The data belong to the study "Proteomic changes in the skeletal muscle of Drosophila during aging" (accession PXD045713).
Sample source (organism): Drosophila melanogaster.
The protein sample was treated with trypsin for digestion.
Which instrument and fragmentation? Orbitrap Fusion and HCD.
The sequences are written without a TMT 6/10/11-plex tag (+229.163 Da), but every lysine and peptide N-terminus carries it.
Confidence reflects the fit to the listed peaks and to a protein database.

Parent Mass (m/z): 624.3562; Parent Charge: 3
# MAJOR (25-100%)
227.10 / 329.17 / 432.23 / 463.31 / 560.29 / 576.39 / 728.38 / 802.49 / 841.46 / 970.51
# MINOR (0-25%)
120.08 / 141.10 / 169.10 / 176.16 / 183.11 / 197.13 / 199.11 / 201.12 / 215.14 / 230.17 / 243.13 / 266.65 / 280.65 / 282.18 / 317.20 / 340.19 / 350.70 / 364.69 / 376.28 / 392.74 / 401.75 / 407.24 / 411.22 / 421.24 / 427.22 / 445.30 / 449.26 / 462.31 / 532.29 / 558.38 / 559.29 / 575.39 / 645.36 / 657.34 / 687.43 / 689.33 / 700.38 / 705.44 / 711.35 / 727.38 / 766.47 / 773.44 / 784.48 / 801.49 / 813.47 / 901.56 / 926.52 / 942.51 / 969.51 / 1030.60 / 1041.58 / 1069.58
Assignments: y1 +K (376.28), y2 +S (463.31), y3 +L (576.39), y4 +E (705.44), y5 +P (802.49), y5^2+ (401.75), y6 +V (901.56), y7 +E (1030.60), b1 +S (317.20), b2 +D (432.23), b3 +Q (560.29), b4 +P (657.34), b5 +A (728.38), b6 +I (841.46), b7 +E (970.51), b8 +V (1069.58), y2-H2O (445.30), y3-H2O (558.38), y4-H2O (687.43), y5-H2O (784.48), y5-H2O^2+ (392.74), b5-NH3 (711.35), a3 (532.29), a5 (700.38), a6 (813.47), a7 (942.51), a8 (1041.58), internal PA-CO (141.10), internal PA (169.10), internal LS-H2O (183.11), internal VP (197.13), internal PE-CO (199.11), internal LS (201.12), internal IE-CO (215.14), internal PE (227.10), internal IE (243.13), internal PAI (282.18), internal PEL (340.19), internal PAIE (411.22), internal PELS (427.22), whole tag (230.17)
Putative peptide: SDQPAIEVPELSK (secure)
Error: +0.8 ppm; Matched intensity: 89%; Bonds covered: 12 of 12; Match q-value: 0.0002; Neutral mass: 1870.047 Da; Order taken from the database: none